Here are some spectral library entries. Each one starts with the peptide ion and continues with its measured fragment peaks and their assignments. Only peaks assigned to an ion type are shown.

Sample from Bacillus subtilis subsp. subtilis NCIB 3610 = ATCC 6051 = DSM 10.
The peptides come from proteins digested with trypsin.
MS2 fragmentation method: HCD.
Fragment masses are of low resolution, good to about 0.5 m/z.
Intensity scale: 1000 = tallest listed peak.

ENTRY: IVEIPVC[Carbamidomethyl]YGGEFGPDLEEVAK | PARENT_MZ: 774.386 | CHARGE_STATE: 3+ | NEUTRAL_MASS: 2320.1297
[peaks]
213.20 [590] = b2,
218.18 [218] = y2,
317.18 [213] = y3,
342.21 [1000] = b3,
446.27 [254] = y4,
450.98 [496] = y8++,
455.17 [363] = b4,
552.33 [168] = b5,
645.85 [185] = y12++,
688.28 [235] = y6,
756.30 [300] = y14++,
803.30 [176] = y7,
900.44 [328] = y8,
957.47 [411] = y9,
958.33 [203] = y9 M+1,
1104.43 [327] = y10 or y20++
Match probability: 99%

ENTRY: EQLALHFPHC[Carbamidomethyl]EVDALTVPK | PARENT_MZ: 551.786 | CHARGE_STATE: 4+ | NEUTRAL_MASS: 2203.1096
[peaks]
226.17 [144] = y2-H2O,
240.10 [177] = b2-H2O,
244.25 [1000] = y2,
258.12 [71] = b2,
343.20 [98] = y3,
353.15 [151] = b3-H2O,
354.33 [48] = b3-H2O M+1,
424.18 [105] = b4-H2O,
444.22 [276] = y4,
445.19 [84] = y4 M+1,
557.28 [103] = y5,
558.33 [37] = y5 M+1,
628.30 [80] = y6,
672.97 [276] = b11-H2O++,
683.79 [83] = y12++,
743.31 [71] = y7,
744.45 [41] = y7 M+1,
780.32 [692] = b13-H2O++ or b13-NH3++,
789.32 [149] = b13++
Match probability: 99%

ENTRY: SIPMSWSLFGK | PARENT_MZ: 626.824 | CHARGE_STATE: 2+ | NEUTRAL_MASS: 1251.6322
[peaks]
201.08 [383] = b2,
204.12 [109] = y2,
270.09 [57] = a3,
351.14 [124] = y3,
429.18 [81] = b4,
526.89 [1000] = y9++,
551.24 [127] = y5,
583.47 [88] = y10++,
684.28 [70] = b6-H2O,
824.34 [480] = y7,
825.35 [193] = y7 M+1,
955.52 [226] = y8,
956.47 [55] = y8 M+1,
1052.44 [321] = y9,
1053.40 [152] = y9 M+1
Match probability: 99%

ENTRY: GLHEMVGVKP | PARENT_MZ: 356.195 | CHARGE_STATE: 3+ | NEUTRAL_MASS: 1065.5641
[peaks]
227.11 [226] = y2-NH3,
244.19 [661] = y2,
308.16 [475] = b3,
343.28 [45] = y3,
400.24 [774] = y4,
401.17 [146] = y4 M+1,
437.21 [1000] = b4,
438.26 [148] = b4 M+1,
499.28 [139] = y5,
500.30 [38] = y5 M+1,
568.17 [445] = b5,
569.23 [135] = b5 M+1
Match probability: 99%